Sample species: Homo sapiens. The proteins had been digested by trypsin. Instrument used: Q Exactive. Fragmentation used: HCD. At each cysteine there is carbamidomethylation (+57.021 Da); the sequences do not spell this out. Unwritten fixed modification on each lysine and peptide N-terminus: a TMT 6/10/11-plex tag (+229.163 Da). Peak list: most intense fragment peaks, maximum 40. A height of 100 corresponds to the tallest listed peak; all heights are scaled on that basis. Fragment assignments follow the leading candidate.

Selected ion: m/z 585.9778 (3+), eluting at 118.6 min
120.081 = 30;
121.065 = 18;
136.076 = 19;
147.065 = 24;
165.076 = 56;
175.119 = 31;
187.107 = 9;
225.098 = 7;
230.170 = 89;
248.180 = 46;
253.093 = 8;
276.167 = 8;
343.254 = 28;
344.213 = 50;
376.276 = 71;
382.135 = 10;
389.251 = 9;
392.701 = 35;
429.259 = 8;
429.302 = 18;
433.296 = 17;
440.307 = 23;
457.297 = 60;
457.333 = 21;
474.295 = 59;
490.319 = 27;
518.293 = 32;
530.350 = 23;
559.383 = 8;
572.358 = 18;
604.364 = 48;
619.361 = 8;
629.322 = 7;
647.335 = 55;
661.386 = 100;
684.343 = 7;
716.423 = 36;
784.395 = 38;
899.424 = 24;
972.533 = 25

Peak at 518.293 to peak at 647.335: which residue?
The spacing of 129.042 matches glutamate (E), whose residue mass is 129.043.

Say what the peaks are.
- 661.386: b4
- 230.170: whole tag
- 457.297: b2
- 647.335: y5
- 344.213: b1
- 604.364: b3
- 784.395: y6
- 392.701: y6++
- 518.293: y4
- 175.119: y1
- 120.081: immonium F
- 972.533: b7
- 899.424: y7
- 429.302: a2
- 382.135: int. DHE
- 389.251: y3
- 276.167: y2
- 253.093: int. DH
- 629.322: y5-H2O
- 225.098: int. DH-CO
- 684.343: b10++

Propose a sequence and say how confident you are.
NLFGPVDHEELTR (prob. 0.99)

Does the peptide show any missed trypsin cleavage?
No missed cleavages.